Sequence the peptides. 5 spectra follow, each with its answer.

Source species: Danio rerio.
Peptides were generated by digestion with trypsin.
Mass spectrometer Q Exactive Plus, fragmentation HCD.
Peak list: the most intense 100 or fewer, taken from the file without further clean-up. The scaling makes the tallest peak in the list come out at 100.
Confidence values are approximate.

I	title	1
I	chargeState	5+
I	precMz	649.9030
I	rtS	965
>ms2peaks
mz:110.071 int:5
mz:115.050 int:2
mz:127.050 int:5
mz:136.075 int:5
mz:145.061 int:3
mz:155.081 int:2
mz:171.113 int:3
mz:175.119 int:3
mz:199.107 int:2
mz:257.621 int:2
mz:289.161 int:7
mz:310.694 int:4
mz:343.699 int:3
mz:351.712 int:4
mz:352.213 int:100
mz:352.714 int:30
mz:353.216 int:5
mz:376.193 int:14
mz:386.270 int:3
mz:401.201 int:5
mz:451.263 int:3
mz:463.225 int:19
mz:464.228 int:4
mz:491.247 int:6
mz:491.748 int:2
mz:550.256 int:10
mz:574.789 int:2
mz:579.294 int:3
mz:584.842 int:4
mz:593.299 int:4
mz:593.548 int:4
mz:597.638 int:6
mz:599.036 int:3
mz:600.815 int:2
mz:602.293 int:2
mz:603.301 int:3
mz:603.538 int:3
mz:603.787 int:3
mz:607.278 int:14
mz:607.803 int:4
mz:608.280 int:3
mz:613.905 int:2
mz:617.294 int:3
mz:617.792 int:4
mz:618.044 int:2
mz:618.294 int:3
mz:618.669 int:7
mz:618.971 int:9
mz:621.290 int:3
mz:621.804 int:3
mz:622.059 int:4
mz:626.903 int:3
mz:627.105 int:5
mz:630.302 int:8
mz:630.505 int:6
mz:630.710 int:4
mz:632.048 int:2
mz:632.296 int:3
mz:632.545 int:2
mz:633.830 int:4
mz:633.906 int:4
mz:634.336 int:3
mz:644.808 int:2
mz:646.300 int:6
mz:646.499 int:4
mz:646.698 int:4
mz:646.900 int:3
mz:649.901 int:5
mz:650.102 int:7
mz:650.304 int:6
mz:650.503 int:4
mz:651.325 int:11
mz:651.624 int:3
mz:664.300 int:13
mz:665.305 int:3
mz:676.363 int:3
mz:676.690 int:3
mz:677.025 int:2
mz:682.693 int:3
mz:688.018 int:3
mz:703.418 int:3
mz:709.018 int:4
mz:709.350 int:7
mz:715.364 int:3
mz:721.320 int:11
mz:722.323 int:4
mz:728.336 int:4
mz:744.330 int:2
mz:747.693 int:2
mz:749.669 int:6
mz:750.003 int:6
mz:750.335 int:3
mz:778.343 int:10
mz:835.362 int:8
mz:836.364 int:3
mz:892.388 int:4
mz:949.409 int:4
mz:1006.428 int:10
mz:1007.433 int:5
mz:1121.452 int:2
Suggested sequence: (+229.16)-RPHT(+79.97)PTPGIYM(+15.99)GRPTHN(+0.98)GGGGGGGGSSSGGR (prob. 0.90)
Peak labels: 110.071 = immonium H, 115.050 = internal-GG, 127.050 = internal-GS-18, 136.075 = immonium Y, 145.061 = internal-GS, 155.081 = internal-PG, 171.113 = internal-GI, 175.119 = y1, 199.107 = internal-PT, 289.161 = y3, 310.694 = b3(2+), 352.213 = b4-98(2+), 352.714 = b4-98(2+)+i, 353.216 = b4-98(2+)+2i, 376.193 = y4, 386.270 = b1, 401.201 = b4(2+), 451.263 = b6-98(2+), 463.225 = y5, 464.228 = y5+i, 491.247 = b6-18(2+), 491.748 = b6-18(2+)+i, 550.256 = y6, 584.842 = b9-98(2+), 607.278 = y7, 608.280 = y7+i, 630.302 = prec-98(5+), 630.505 = prec-98(5+)+i, 630.710 = prec-98(5+)+2i, 633.830 = b9(2+), 634.336 = b9(2+)+i, 646.300 = prec-18(5+), 646.499 = prec-17(5+), 646.698 = prec-17(5+)+i, 646.900 = prec-17(5+)+2i, 649.901 = prec(5+), 650.102 = prec(5+)+i, 650.304 = prec(5+)+2i, 650.503 = prec(5+)+3i, 664.300 = y8, 665.305 = y8+i, 703.418 = b4-98, 709.018 = b16(3+), 709.350 = b16(3+)+i, 715.364 = b10(2+), 721.320 = y9, 722.323 = y9+i, 749.669 = y25(3+), 750.003 = y25(3+)+i, 750.335 = y25(3+)+2i, 778.343 = y10, 835.362 = y11, 836.364 = y11+i, 892.388 = y12, 949.409 = y13, 1006.428 = y14, 1007.433 = y14+i, 1121.452 = y15

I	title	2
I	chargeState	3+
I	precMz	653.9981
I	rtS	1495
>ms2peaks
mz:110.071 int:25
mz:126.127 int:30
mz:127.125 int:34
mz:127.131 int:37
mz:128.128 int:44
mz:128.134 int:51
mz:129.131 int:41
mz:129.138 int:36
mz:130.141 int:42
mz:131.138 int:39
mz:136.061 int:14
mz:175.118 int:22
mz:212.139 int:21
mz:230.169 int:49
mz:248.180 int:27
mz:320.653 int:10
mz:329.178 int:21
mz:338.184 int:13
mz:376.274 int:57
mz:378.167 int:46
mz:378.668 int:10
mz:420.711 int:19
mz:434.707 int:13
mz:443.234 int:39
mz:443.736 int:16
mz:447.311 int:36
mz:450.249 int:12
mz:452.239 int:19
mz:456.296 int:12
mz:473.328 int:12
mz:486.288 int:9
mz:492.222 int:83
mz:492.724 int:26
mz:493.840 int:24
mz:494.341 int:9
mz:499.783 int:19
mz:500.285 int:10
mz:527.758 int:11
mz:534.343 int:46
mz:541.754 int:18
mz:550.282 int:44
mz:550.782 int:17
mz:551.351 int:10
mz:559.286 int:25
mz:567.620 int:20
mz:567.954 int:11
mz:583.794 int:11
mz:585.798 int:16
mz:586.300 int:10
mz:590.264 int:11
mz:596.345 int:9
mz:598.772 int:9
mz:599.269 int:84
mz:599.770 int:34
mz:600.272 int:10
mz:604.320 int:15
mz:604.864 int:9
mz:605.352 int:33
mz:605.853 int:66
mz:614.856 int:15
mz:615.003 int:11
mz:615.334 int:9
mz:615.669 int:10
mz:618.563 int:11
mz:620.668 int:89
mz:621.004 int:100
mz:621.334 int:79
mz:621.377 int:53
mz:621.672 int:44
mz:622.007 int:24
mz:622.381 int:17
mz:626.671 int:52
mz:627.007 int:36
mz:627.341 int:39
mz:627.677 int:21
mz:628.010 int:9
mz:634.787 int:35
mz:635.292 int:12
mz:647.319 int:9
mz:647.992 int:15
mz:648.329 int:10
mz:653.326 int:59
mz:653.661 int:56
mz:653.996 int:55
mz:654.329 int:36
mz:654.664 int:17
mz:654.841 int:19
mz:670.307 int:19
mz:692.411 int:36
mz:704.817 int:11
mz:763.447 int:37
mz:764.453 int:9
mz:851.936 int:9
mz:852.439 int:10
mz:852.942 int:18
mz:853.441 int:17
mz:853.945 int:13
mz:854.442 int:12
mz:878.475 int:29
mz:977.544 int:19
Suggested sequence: (+229.16)-S(+79.97)RSDIDVN(+0.98)AASSAK(+229.16) (prob. 0.90)
Peak labels: 126.127 = reporter, 127.125 = reporter, 127.131 = reporter, 128.128 = reporter, 128.134 = reporter, 129.131 = reporter, 129.138 = reporter, 130.141 = reporter, 131.138 = reporter, 230.169 = intact tag, 320.653 = b3(2+), 329.178 = b4-98(2+), 376.274 = y1, 378.167 = b4(2+), 378.668 = b4(2+)+i, 434.707 = b5(2+), 443.234 = b6-98(2+), 443.736 = b6-98(2+)+i, 447.311 = y2, 492.222 = b6(2+), 492.724 = b6(2+)+i, 534.343 = y3, 541.754 = b7(2+), 550.282 = b8-98(2+), 550.782 = b8-98(2+)+i, 585.798 = b9-98(2+), 586.300 = b9-98(2+)+i, 590.264 = b8-18(2+), 599.269 = b8(2+), 599.770 = b8(2+)+i, 600.272 = b8(2+)+2i, 621.377 = y4, 622.381 = y4+i, 634.787 = b9(2+), 635.292 = b9(2+)+i, 647.992 = prec-18(3+), 648.329 = prec-18(3+)+i, 653.996 = prec(3+), 654.329 = prec(3+)+i, 654.664 = prec(3+)+2i, 670.307 = b10(2+), 692.411 = y5, 704.817 = b11-18(2+), 763.447 = y6, 764.453 = y6+i, 878.475 = y7, 977.544 = y8

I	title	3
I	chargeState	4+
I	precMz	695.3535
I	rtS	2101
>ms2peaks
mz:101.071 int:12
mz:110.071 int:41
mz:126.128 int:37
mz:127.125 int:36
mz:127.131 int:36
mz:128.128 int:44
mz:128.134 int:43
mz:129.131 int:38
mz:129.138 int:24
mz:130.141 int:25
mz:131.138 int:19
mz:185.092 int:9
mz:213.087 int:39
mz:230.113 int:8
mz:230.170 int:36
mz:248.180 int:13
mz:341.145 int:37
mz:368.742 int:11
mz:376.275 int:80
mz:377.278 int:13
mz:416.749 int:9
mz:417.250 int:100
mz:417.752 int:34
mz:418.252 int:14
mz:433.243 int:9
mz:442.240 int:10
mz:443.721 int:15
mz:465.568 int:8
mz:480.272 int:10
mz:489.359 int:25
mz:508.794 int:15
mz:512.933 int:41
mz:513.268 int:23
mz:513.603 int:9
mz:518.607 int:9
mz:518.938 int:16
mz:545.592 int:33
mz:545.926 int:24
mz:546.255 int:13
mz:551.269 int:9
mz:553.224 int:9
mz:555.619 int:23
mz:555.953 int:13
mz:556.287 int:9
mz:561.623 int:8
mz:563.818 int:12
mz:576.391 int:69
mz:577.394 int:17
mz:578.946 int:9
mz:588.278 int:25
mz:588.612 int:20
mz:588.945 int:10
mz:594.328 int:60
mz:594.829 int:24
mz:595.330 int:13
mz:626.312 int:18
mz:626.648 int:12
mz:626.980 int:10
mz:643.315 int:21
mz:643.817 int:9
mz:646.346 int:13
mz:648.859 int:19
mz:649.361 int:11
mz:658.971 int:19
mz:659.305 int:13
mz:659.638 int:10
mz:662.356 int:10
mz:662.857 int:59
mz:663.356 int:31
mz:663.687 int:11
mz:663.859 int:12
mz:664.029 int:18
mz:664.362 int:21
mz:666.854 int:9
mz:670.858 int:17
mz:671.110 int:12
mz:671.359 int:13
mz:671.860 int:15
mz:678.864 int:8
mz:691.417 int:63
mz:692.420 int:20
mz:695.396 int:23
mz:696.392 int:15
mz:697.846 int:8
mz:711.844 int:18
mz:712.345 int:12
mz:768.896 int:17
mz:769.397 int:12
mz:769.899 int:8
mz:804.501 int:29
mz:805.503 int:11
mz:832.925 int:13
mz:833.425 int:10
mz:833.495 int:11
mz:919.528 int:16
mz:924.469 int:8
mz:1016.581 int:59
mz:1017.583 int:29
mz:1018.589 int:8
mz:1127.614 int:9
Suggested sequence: (+229.16)-K(+229.16)MN(+0.98)GS(+79.97)LDHPDQPDIDSIK(+229.16) (prob. 0.90)
Peak labels: 101.071 = immonium Q, 110.071 = immonium H, 126.128 = reporter, 127.125 = reporter, 127.131 = reporter, 128.128 = reporter, 128.134 = reporter, 129.131 = reporter, 129.138 = reporter, 130.141 = reporter, 131.138 = reporter, 185.092 = internal-PD-28, 213.087 = internal-PD, 230.170 = intact tag, 341.145 = internal-PDQ, 376.275 = y1, 377.278 = y1+i, 417.250 = b3(2+), 417.752 = b3(2+)+i, 418.252 = b3(2+)+2i, 480.272 = b5-98(2+), 489.359 = y2, 508.794 = y7(2+), 545.592 = b10(3+), 545.926 = b10(3+)+i, 553.224 = internal-PDQPD, 563.818 = y8-18(2+), 576.391 = y3, 577.394 = y3+i, 588.278 = b11(3+), 588.612 = b11(3+)+i, 588.945 = b11(3+)+2i, 594.328 = b7-98(2+), 594.829 = b7-98(2+)+i, 595.330 = b7-98(2+)+2i, 643.315 = b7(2+), 643.817 = b7(2+)+i, 658.971 = b13(3+), 659.305 = b13(3+)+i, 659.638 = b13(3+)+2i, 662.857 = b8-98(2+), 663.356 = b8-98(2+)+i, 663.859 = b8-98(2+)+2i, 670.858 = prec-98(4+), 671.110 = prec-98(4+)+i, 671.359 = prec-98(4+)+2i, 678.864 = y10(2+), 691.417 = y4, 692.420 = y4+i, 711.844 = b8(2+), 712.345 = b8(2+)+i, 768.896 = b10-98(2+), 769.397 = b10-98(2+)+i, 769.899 = b10-98(2+)+2i, 804.501 = y5, 805.503 = y5+i, 832.925 = b11-98(2+), 833.425 = b11-98(2+)+i, 833.495 = b3, 919.528 = y6, 924.469 = y15-98(2+), 1016.581 = y7, 1017.583 = y7+i, 1018.589 = y7+2i, 1127.614 = y8-17

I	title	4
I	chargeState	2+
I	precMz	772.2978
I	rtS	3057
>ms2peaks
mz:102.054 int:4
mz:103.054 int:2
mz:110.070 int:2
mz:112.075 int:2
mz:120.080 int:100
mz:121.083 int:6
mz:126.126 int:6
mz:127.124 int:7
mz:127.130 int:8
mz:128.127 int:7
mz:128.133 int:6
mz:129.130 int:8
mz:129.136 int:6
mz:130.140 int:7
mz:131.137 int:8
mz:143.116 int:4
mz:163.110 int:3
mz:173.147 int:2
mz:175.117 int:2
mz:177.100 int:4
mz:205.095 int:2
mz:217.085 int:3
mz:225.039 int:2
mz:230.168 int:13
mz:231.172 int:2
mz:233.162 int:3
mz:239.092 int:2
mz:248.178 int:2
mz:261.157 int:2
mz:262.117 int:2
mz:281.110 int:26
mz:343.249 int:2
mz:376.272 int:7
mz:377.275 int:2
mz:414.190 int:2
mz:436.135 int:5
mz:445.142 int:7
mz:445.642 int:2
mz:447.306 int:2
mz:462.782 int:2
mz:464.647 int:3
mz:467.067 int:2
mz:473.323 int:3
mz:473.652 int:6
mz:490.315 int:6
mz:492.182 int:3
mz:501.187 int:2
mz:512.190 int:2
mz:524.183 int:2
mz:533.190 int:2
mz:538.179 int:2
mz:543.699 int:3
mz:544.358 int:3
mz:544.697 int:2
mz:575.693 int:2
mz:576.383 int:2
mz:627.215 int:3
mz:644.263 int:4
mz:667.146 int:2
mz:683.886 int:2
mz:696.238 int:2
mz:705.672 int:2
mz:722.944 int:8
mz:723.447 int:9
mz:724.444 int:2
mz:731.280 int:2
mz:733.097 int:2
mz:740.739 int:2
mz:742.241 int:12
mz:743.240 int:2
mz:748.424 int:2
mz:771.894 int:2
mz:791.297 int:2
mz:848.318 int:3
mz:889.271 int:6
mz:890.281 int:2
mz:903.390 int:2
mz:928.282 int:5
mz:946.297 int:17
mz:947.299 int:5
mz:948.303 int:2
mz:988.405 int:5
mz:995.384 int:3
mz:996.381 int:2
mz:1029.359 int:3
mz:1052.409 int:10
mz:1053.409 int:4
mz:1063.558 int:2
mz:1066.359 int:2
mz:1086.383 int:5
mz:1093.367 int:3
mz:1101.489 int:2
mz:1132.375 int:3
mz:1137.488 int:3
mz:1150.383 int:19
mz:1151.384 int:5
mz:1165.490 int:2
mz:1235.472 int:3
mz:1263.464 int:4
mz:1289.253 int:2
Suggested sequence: (+229.16)-S(+79.97)DDDM(+15.99)GFGLFD (prob. 0.99)
Peak labels: 120.080 = immonium F, 121.083 = immonium F+i, 126.126 = reporter, 127.124 = reporter, 127.130 = reporter, 128.127 = reporter, 128.133 = reporter, 129.130 = reporter, 129.136 = reporter, 130.140 = reporter, 131.137 = reporter, 177.100 = internal-GF-28, 205.095 = internal-GF, 230.168 = intact tag, 231.172 = intact tag+i, 233.162 = internal-LF-28, 261.157 = internal-LF, 262.117 = internal-GFG, 281.110 = y2, 512.190 = b2, 627.215 = b3, 644.263 = b4-98, 742.241 = b4, 743.240 = b4+i, 791.297 = b5-98, 848.318 = b6-98, 889.271 = b5, 890.281 = b5+i, 928.282 = b6-18, 946.297 = b6, 947.299 = b6+i, 948.303 = b6+2i, 995.384 = b7-98, 996.381 = b7-98+i, 1029.359 = b7-64, 1052.409 = b8-98, 1053.409 = b8-98+i, 1086.383 = b8-64, 1093.367 = b7, 1132.375 = b8-18, 1150.383 = b8, 1151.384 = b8+i, 1165.490 = b9-98, 1235.472 = a9, 1263.464 = b9

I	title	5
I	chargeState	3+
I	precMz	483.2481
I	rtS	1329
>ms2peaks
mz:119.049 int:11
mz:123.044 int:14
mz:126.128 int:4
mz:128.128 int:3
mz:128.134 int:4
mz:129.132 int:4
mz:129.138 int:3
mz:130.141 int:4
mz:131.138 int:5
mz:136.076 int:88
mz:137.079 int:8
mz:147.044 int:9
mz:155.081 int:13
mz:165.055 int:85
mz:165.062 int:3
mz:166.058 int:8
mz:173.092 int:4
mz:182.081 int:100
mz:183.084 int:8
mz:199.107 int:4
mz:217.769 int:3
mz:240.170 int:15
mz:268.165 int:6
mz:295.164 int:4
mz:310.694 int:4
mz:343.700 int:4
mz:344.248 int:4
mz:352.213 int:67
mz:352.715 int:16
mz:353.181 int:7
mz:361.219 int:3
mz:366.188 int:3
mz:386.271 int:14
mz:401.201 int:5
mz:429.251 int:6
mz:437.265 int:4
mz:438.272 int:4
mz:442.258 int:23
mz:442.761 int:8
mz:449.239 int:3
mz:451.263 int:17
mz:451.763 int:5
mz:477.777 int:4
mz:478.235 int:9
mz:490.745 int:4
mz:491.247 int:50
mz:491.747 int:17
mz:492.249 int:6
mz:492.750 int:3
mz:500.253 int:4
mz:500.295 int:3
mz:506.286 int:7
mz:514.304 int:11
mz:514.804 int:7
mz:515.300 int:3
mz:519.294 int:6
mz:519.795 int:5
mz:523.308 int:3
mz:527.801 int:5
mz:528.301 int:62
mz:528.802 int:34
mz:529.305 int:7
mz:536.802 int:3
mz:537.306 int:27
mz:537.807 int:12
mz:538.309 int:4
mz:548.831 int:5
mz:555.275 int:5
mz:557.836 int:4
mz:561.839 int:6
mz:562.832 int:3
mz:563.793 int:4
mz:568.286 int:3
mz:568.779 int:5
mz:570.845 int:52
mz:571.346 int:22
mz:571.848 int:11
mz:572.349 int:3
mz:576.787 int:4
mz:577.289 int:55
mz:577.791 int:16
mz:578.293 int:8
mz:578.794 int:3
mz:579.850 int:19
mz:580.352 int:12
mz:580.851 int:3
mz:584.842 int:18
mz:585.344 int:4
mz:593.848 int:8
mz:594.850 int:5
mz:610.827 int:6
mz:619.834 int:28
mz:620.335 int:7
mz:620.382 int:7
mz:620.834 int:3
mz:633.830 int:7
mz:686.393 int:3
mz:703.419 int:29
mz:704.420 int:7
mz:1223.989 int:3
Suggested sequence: (+229.16)-RPHT(+79.97)PTPGIY (prob. 0.98)
Peak labels: 126.128 = reporter, 128.128 = reporter, 128.134 = reporter, 129.132 = reporter, 129.138 = reporter, 130.141 = reporter, 131.138 = reporter, 136.076 = immonium Y, 137.079 = immonium Y+i, 155.081 = internal-PG, 182.081 = y1, 183.084 = y1+i, 199.107 = internal-PT, 268.165 = internal-PGI, 295.164 = y2, 310.694 = b3(2+), 352.213 = b4-98(2+), 352.715 = b4-98(2+)+i, 353.181 = internal-PTPG, 386.271 = b1, 401.201 = b4(2+), 449.239 = y4, 451.263 = b6-98(2+), 451.763 = b6-98(2+)+i, 491.247 = b6-18(2+), 491.747 = b6-18(2+)+i, 492.249 = b6-18(2+)+2i, 492.750 = b6-18(2+)+3i, 500.253 = b6(2+), 528.301 = b8-98(2+), 528.802 = b8-98(2+)+i, 529.305 = b8-98(2+)+2i, 568.286 = b8-18(2+), 568.779 = b8-17(2+), 577.289 = b8(2+), 577.791 = b8(2+)+i, 578.293 = b8(2+)+2i, 578.794 = b8(2+)+3i, 584.842 = b9-98(2+), 585.344 = b9-98(2+)+i, 620.382 = b3, 633.830 = b9(2+), 703.419 = b4-98, 704.420 = b4-98+i